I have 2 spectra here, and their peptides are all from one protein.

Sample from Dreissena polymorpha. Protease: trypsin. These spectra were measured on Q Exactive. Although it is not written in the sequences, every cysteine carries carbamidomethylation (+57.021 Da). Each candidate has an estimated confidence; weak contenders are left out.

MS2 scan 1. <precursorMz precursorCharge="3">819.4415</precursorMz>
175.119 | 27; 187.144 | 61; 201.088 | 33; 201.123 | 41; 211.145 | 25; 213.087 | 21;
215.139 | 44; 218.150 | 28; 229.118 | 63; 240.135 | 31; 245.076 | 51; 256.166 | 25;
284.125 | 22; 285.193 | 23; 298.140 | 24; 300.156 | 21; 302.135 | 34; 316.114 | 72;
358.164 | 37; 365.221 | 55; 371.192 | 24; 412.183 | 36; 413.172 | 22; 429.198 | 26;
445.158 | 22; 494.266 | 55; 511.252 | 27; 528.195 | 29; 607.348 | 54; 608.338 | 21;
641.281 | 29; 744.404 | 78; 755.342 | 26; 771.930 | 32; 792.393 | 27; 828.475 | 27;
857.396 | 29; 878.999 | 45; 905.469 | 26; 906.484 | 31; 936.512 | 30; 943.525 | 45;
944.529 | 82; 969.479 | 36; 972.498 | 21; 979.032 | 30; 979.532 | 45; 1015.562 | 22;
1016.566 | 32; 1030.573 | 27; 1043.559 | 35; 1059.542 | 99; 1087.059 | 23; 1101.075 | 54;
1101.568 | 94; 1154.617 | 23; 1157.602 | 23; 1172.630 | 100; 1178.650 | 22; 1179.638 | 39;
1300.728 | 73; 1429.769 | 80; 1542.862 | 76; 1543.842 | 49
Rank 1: AALDEAETILEKIDSLHLEFAK, probability 0.90
Peak annotations:
187.144  int TI-CO
201.088  int EA
201.123  y2-NH3+
215.139  int TI
218.150  y2+
229.118  int LD
245.076  int DE
256.166  b3+
284.125  int AET-H2O
300.156  int ALD
302.135  int AET
316.114  int DEA
358.164  int LDE
365.221  y3+
371.192  b4+
429.198  int ALDE
445.158  int DEAE
494.266  y4+
607.348  y5+
744.404  y6+
771.930  y13++
828.475  y14++
878.999  y15++
943.525  y16++
944.529  y8+
979.032  y17++
979.532  y17++ iso1
1043.559  y18++
1059.542  y9+
1101.075  y19++
1101.568  y19++ iso1
1154.617  y10-H2O+
1157.602  y20++
1172.630  y10+
1300.728  y11+
1429.769  y12+
1542.862  y13+

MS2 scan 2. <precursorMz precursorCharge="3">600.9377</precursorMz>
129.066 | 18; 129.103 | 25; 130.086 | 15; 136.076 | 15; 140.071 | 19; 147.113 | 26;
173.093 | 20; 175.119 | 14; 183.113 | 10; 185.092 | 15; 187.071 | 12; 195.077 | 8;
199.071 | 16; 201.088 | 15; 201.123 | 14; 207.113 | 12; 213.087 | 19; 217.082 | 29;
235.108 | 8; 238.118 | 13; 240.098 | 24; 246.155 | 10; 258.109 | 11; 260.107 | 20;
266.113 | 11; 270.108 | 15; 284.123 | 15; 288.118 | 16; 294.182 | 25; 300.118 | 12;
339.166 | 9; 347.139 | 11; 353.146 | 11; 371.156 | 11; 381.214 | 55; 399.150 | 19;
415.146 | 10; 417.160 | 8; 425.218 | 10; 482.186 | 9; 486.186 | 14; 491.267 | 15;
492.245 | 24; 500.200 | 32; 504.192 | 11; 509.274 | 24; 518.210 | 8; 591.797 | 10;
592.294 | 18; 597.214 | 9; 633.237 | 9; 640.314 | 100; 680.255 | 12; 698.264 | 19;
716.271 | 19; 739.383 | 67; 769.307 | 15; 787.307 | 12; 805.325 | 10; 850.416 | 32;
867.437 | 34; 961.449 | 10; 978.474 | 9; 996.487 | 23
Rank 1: ETADTDTAEQVMQSFK, probability 0.99
Peak annotations:
129.103  y1-H2O+
130.086  y1-NH3+
147.113  y1+
173.093  int TA
187.071  int AD
199.071  int DT-H2O
201.088  int AE
207.113  int SF-CO
213.087  b2-H2O+
217.082  int DT
235.108  int SF
240.098  int EQ-H2O
258.109  int EQ
260.107  int MQ
270.108  int TAD-H2O
284.123  b3-H2O+
288.118  int TAD
294.182  y2+
347.139  int MQS
381.214  y3+
399.150  b4-H2O+
417.160  b4+
425.218  y7-H2O++
491.267  y4-H2O+
492.245  y4-NH3+
500.200  b5-H2O+
509.274  y4+
518.210  b5+
633.237  b6+
640.314  y5+
716.271  b7-H2O+
739.383  y6+
787.307  b8-H2O+
805.325  b8+
850.416  y7-NH3+
867.437  y7+
978.474  y8-H2O+
996.487  y8+

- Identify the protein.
  F-actin cross-linking protein (DPMN_090261, A0A9D4KXE1).

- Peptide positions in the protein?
  AALDEAETILEKIDSLHLEFAK (494-515), ETADTDTAEQVMQSFK (817-832).

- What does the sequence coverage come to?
  38 of 927 residues; coverage 4%.